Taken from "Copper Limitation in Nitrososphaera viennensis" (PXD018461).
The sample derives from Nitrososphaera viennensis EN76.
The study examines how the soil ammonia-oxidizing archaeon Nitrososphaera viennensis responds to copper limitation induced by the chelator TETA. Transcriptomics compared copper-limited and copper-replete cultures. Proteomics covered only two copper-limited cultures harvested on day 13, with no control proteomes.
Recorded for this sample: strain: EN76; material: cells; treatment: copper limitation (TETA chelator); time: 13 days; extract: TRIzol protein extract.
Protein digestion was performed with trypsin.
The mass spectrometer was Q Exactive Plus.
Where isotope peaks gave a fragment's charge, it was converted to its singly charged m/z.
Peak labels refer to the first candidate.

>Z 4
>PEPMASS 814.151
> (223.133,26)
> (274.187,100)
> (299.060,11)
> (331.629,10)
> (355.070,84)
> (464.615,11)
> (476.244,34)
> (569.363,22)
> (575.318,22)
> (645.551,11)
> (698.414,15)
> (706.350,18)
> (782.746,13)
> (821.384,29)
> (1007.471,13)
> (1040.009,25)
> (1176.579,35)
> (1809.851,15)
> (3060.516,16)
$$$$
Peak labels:
ion	m/z
y2 +VR	274.187
y4 +SD	476.244
y5 +V	575.318
y6 +M	706.350
y7 +D	821.384
b5	569.363
b6 +E	698.414
b10	1176.579
Proposed peptide: KVELVEFSEDPAEFIRNMLNADMVSDVR
Match confidence: 0.90
Lower-ranked matches: nothing close
Formula: C141H225N37O47S2 | Monoisotopic mass: 3252.5795 Da | Share of listed intensity explained: 54% | Cleavages seen: 8 of 27 | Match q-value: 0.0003 | Residues whose order the peaks leave open: K1-V5, F7-D10, P11-A21, S25-D26, V27-R28